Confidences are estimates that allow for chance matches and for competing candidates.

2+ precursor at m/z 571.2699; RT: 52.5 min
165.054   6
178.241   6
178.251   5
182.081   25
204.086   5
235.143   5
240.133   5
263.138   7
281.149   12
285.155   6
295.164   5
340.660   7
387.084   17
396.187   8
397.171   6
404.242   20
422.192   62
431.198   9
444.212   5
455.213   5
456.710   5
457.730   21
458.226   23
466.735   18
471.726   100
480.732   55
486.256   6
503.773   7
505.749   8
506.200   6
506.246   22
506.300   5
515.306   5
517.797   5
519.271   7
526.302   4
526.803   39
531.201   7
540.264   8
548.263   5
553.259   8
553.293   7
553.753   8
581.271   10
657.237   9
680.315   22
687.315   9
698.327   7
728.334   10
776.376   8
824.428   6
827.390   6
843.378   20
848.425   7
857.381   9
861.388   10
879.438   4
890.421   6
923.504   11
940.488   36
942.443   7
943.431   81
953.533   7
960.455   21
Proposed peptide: QGVEFHYVY
Reliability: 99%
Calculated mass: 1140.5240 Da
Mass error: +1.1 ppm
Bond coverage: 6 of 8
Protein match: Delta(14)-sterol reductase LBR (LBR, Q14739)
Position in protein: 315-323
Stretches of unproven order: Q1-V3
Fragment annotation: 471.726 -> b8-H2O(2+); 943.431 -> b8-NH3; 422.192 -> b7-H2O(2+); 480.732 -> b8(2+); 182.081 -> y1; 680.315 -> b6-H2O; 960.455 -> b8; 843.378 -> b7-H2O; 281.149 -> y2; 581.271 -> y4; 728.334 -> y5; 861.388 -> b7; 857.381 -> y6; 431.198 -> b7(2+); 396.187 -> b4-H2O; 340.660 -> b6-H2O(2+); 263.138 -> y2-H2O; 942.443 -> b8-H2O; 698.327 -> b6; 397.171 -> b4-NH3; 285.155 -> b3; 444.212 -> y3

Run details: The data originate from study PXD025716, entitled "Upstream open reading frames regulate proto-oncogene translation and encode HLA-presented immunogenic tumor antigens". Origin (species): Homo sapiens. Conditions of this sample: material: CD34-enriched hematopoietic progenitor cells from mobilized blood; clinical group: benign (no hematological malignancy); extract: HLA class I peptides (W6/32 immunoaffinity); method: nano-LC-MS/MS, Orbitrap Fusion Lumos, CID, positive. The peptides were analyzed without enzymatic digestion. The technique used to fragment the peptides was CID.